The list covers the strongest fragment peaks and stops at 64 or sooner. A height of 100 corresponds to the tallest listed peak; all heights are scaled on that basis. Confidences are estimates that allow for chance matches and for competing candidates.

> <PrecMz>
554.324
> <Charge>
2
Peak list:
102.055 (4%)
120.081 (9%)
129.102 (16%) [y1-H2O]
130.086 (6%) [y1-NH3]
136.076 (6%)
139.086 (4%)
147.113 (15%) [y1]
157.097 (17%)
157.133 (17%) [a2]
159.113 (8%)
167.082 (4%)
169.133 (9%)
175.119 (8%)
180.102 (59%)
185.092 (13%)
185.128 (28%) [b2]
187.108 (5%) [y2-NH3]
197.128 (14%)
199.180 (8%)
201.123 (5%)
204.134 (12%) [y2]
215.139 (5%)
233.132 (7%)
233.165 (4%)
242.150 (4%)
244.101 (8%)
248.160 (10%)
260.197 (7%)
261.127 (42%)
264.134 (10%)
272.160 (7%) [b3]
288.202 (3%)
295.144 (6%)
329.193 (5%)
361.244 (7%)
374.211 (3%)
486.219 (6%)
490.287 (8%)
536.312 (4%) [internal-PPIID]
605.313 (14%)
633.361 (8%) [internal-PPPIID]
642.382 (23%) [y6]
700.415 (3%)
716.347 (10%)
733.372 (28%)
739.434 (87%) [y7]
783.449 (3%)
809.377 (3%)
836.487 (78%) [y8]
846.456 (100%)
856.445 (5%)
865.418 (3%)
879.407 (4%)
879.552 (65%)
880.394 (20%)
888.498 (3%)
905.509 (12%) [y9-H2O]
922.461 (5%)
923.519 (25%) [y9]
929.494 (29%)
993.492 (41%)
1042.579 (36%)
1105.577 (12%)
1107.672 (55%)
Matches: {"IASPPPIIDGK": "99%"}
Modified residues: none
Calculated mass: 1106.6336 Da
Explained intensity: 32%
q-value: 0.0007
Precursor neutral mass: 1106.633 Da

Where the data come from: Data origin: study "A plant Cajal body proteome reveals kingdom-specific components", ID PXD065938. Organism of origin: Nicotiana benthamiana. The sample: material: leaf nuclear fractions and isolated Cajal bodies; extract: fluorescence-activated sorted nuclei and particles, crosslink reversed; method: label-free, Orbitrap Exploris 480, top20 HCD; pooled peak list. Digestion enzyme: trypsin. Charge deconvolution was applied to those fragments whose charge was readable.